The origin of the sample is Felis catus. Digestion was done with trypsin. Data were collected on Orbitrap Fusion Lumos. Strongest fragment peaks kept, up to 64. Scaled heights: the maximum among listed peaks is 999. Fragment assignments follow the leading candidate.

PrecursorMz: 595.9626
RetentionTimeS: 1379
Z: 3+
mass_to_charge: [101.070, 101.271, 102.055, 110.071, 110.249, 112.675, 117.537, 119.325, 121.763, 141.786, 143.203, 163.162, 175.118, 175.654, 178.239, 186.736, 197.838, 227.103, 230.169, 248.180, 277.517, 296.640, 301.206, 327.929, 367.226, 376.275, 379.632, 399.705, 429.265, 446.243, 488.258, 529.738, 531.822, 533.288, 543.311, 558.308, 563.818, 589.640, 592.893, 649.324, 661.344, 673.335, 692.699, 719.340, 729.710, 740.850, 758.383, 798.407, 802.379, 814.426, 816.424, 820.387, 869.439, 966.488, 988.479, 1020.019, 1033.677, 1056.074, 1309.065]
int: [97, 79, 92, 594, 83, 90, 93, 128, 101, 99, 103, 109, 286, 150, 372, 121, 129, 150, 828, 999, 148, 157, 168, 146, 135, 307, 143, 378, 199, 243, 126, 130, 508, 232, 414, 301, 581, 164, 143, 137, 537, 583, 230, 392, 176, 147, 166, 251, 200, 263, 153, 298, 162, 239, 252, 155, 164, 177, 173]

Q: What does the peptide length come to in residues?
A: Residues: 14.

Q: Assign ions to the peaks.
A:
- 175.118: y1
- 533.288: y4
- 661.344: y5
- 798.407: y6
- 399.705: y6²⁺
- 869.439: y7
- 966.488: y8
- 488.258: b2
- 719.340: b5
- 820.387: b6
- 988.479: b8
- 802.379: b6-H2O
- 101.070: imm. Q
- 102.055: imm. E
- 110.071: imm. H
- 230.169: whole tag

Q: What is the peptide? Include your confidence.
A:
1) [+229.1629]-EESSGTPAHQMNLR (prob. 99%)

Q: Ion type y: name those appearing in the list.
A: y1, y4, y5, y6, y7 and y8.

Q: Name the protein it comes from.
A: PH domain-containing protein (FERMT2, A0ABI7WSG6), residues 422 to 435.

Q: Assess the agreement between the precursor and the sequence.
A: The error is -1.0 ppm relative to the theoretical m/z of 595.9632.

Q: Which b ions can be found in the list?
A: b2, b5, b6 and b8.